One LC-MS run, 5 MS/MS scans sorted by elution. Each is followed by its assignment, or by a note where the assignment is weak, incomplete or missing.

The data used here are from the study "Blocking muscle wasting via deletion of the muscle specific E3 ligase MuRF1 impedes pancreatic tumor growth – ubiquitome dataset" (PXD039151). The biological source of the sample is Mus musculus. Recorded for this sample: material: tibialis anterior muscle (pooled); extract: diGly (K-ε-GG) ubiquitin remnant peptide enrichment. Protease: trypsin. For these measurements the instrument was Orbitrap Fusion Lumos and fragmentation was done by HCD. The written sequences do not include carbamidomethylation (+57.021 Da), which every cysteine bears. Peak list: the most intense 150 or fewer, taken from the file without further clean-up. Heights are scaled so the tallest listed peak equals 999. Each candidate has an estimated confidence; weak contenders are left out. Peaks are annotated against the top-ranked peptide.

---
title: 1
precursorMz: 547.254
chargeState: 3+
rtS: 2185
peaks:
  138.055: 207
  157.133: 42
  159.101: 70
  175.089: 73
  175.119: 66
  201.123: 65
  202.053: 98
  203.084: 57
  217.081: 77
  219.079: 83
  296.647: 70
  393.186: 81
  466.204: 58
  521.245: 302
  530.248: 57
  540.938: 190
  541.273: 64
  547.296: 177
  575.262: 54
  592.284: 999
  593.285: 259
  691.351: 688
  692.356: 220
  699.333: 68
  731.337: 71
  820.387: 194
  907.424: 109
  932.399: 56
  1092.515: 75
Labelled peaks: y1+ = 175.119, y5++ = 296.647, b4+ = 592.284, y3-NH3++ = 203.084, y5-NH3+ = 575.262, b4+ isotope = 593.285
Proposed peptides:
  K[+114.0429]DSFQNVDGLCSR (prob. 90%)

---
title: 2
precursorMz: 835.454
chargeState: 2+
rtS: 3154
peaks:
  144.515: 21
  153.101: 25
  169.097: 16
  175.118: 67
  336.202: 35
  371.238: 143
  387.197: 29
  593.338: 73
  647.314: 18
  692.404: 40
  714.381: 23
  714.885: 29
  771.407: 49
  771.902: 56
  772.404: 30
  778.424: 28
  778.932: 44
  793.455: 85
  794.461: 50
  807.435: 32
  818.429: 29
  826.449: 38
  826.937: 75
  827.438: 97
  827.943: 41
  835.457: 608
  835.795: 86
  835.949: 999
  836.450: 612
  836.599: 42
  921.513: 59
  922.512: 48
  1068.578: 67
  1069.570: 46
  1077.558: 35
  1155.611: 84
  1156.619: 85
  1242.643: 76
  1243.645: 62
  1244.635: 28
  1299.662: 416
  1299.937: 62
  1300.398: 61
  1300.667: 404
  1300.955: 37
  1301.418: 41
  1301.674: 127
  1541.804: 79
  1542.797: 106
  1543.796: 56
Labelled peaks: y1+ = 175.118, y5+ = 593.338, y6+ = 692.404, y7+ = 793.455, y8+ = 921.513, y9+ = 1068.578, y10+ = 1155.611, y11+ = 1242.643, y12+ = 1299.662, y13+ = 1541.804, y13++ = 771.407, b2+ = 371.238, b9+ = 1077.558, parent-H2O++ = 826.449, parent-NH3++ = 826.937, parent++ = 835.457, int(K[+114.0429]GS) = 387.197, y13++ isotope = 771.902, y13++ 2nd isotope = 772.404, y7+ isotope = 794.461, parent-NH3++ isotope = 827.438, parent-NH3++ 2nd isotope = 827.943, y8+ isotope = 922.512, y10+ isotope = 1156.619, y11+ isotope = 1243.645, y12+ isotope = 1300.667, y12+ 2nd isotope = 1301.674, y13+ isotope = 1542.797, y13+ 2nd isotope = 1543.796
Proposed peptides:
  KK[+114.0429]GSSFQTVSALFR (prob. 75%)
  K[+114.0429]KGSSFQTVSALFR (prob. 25%)
Too few site-determining ions to place the modification firmly.

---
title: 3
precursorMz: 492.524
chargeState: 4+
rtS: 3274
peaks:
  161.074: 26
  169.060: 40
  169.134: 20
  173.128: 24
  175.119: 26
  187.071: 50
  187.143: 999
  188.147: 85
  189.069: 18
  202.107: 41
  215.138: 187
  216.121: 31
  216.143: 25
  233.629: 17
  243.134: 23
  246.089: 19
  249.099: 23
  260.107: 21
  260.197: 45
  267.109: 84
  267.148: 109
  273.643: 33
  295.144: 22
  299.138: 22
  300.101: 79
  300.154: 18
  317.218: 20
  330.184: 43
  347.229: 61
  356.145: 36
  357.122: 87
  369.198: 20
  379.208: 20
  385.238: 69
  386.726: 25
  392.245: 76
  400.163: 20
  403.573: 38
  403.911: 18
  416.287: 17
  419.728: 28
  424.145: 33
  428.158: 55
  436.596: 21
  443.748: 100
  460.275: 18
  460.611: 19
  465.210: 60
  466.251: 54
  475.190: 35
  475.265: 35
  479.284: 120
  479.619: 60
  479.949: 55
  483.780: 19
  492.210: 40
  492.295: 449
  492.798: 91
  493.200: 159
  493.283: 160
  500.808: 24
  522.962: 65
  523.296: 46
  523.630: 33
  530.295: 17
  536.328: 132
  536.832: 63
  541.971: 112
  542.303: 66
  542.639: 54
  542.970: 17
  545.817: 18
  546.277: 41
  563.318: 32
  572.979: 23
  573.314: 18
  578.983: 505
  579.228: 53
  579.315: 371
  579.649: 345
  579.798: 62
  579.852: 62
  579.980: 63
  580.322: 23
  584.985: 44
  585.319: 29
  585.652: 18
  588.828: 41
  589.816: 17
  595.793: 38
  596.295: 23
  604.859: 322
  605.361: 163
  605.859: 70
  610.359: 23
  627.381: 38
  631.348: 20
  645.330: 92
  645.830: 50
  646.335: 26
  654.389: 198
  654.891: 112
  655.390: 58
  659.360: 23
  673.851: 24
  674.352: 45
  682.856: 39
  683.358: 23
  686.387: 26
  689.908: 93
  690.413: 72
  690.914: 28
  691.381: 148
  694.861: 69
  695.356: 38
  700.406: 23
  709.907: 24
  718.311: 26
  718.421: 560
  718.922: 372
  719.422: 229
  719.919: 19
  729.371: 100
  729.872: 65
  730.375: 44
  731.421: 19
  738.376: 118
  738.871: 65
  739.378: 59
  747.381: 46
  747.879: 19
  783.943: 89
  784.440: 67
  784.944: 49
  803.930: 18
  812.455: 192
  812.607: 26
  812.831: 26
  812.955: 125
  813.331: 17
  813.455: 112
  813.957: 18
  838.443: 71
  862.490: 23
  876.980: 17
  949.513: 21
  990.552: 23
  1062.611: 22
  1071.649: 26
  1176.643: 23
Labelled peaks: y2+ = 260.197, y3+ = 347.229, y7+ = 731.421, y9++ = 500.808, y10+ = 1071.649, y10++ = 536.328, y11++ = 604.859, y11+++ = 403.573, y12++ = 654.389, y12+++ = 436.596, y13++ = 689.908, y13+++ = 460.275, y14++ = 718.421, y14+++ = 479.284, y15++ = 783.943, y15+++ = 522.962, y16++ = 812.455, y16+++ = 541.971, y17++ = 876.980, y17+++ = 584.985, b2+ = 215.138, y14-NH3++ = 709.907, y16-NH3++ = 803.930, a2+ = 187.143, int(GM-CO) = 161.074, int(EG-H2O) = 169.060, int(EG) = 187.071, int(GM) = 189.069, int(LE) = 243.134, int(GMG) = 246.089, int(MGA) = 260.107, int(LEG) = 300.154, int(AVHA) = 379.208, a2+ isotope = 188.147, b2+ isotope = 216.143, y11+++ isotope = 403.911, y13+++ isotope = 460.611, y14+++ isotope = 479.619, y14+++ 2nd isotope = 479.949, y15+++ isotope = 523.296, y15+++ 2nd isotope = 523.630, y10++ isotope = 536.832, y16+++ isotope = 542.303, y16+++ 2nd isotope = 542.639, y16+++ 3rd isotope = 542.970, y17+++ isotope = 585.319, y17+++ 2nd isotope = 585.652, y11++ isotope = 605.361, y11++ 2nd isotope = 605.859, y12++ isotope = 654.891, y12++ 2nd isotope = 655.390, y13++ isotope = 690.413, y13++ 2nd isotope = 690.914, y14++ isotope = 718.922, y14++ 2nd isotope = 719.422, y14++ 3rd isotope = 719.919, y15++ isotope = 784.440, y15++ 2nd isotope = 784.944, y16++ isotope = 812.955, y16++ 2nd isotope = 813.455, y16++ 3rd isotope = 813.957
Proposed peptides:
  TLEGMGAVHALRGEVVSIK (prob. 99%)
Probable second peptide in the scan: FFQM[+15.9949]VGLK (2+, m/z 493.26): b2+ = 295.144, y3+ = 317.218, y4+ = 416.287, y5+ = 563.318, y6+ = 691.381, y7+ = 838.443

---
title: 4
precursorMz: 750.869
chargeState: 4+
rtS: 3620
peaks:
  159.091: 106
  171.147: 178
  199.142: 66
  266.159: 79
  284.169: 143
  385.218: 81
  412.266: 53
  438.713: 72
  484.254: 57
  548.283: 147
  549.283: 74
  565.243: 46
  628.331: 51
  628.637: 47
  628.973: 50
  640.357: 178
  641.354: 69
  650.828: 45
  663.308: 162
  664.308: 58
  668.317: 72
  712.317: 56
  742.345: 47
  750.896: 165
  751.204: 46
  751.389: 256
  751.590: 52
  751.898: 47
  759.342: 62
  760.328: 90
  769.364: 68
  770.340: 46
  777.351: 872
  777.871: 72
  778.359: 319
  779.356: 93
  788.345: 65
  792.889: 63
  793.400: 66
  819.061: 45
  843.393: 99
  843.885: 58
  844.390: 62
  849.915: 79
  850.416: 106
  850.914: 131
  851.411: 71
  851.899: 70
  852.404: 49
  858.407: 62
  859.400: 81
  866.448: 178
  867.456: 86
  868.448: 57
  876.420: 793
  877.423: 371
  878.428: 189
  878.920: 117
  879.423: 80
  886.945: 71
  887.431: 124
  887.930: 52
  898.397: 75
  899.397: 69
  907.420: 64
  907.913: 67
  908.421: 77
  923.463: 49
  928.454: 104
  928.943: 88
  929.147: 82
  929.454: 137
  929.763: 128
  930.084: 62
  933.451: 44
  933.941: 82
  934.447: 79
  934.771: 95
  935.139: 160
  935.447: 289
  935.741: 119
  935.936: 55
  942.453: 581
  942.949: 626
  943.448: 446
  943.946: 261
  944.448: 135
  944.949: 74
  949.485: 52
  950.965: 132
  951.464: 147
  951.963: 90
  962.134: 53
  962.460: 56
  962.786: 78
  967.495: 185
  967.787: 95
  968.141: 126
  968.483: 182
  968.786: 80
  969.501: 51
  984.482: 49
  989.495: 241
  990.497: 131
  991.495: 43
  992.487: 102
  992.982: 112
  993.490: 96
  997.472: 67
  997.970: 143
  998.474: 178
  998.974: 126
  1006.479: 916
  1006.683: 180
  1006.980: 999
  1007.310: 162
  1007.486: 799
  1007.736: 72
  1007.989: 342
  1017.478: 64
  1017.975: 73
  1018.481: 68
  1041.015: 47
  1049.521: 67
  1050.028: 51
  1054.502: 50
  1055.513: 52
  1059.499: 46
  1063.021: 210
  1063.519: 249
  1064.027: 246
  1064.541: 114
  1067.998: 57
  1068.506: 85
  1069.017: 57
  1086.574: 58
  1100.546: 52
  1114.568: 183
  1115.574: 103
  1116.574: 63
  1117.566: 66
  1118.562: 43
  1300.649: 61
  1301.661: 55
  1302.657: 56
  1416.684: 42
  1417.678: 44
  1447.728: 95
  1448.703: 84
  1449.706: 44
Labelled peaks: y2+ = 284.169, y3+ = 385.218, y4+ = 548.283, y5+ = 663.308, y6+ = 777.351, y7+ = 876.420, y7++ = 438.713, y8+ = 989.495, y9+ = 1117.566, y12+ = 1416.684, y14++ = 850.914, y16++ = 1017.478, y17++ = 1067.998, y24+++ = 967.787, b2+ = 199.142, b4+ = 412.266, b6+ = 640.357, b8+ = 866.448, b9+ = 967.495, b9++ = 484.254, b10+ = 1114.568, b11+ = 1300.649, b11++ = 650.828, b12+ = 1447.728, b13++ = 792.889, b14++ = 849.915, b16++ = 942.453, b16+++ = 628.637, b17++ = 1006.479, b18++ = 1063.021, y2-H2O+ = 266.159, y6-H2O+ = 759.342, y6-NH3+ = 760.328, y7-H2O+ = 858.407, y7-NH3+ = 859.400, y9-NH3+ = 1100.546, y17-NH3++ = 1059.499, b9-H2O+ = 949.485, b16-H2O++ = 933.451, b16-NH3++ = 933.941, b17-H2O++ = 997.472, b17-NH3++ = 997.970, b18-NH3++ = 1054.502, a2+ = 171.147, a10+ = 1086.574, W immonium = 159.091, y4+ isotope = 549.283, b16+++ isotope = 628.973, y5+ isotope = 664.308, y6+ isotope = 778.359, y6+ 2nd isotope = 779.356, b14++ isotope = 850.416, y14++ isotope = 851.411, b8+ isotope = 867.456, y7+ isotope = 877.423, y7+ 2nd isotope = 878.428, b16-NH3++ isotope = 934.447, b16++ isotope = 942.949, b16++ 2nd isotope = 943.448, b16++ 3rd isotope = 943.946, y8+ isotope = 990.497, y8+ 2nd isotope = 991.495, b17-NH3++ isotope = 998.474, b17-NH3++ 2nd isotope = 998.974, b17++ isotope = 1006.980, b17++ 2nd isotope = 1007.486, b17++ 3rd isotope = 1007.989, y16++ isotope = 1017.975, y16++ 2nd isotope = 1018.481, b18++ isotope = 1063.519, b18++ 2nd isotope = 1064.027, y17++ isotope = 1068.506, b10+ isotope = 1115.574, b10+ 2nd isotope = 1116.574, y9+ isotope = 1118.562, b11+ isotope = 1301.661, b11+ 2nd isotope = 1302.657, y12+ isotope = 1417.678
Proposed peptides:
  VVGRPMPETFWFHNGQQIVNDYTHK (prob. 99%)

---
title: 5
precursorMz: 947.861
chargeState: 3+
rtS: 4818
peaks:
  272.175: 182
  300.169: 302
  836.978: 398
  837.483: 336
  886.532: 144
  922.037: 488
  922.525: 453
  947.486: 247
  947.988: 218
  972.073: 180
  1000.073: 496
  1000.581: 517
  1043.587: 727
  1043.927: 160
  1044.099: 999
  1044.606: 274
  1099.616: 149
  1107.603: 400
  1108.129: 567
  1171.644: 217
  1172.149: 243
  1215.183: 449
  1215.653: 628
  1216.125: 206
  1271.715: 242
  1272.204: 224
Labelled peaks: y15++ = 836.978, y16++ = 886.532, y17++ = 922.037, y19++ = 1000.073, y20++ = 1043.587, y21++ = 1107.603, y22++ = 1171.644, y23++ = 1215.183, y24++ = 1271.715, b2+ = 300.169, a2+ = 272.175, y15++ isotope = 837.483, y19++ isotope = 1000.581, y22++ isotope = 1172.149
Proposed peptides:
  WLLSQQSGVAVPATLAFTYRPPGLLR (prob. 90%)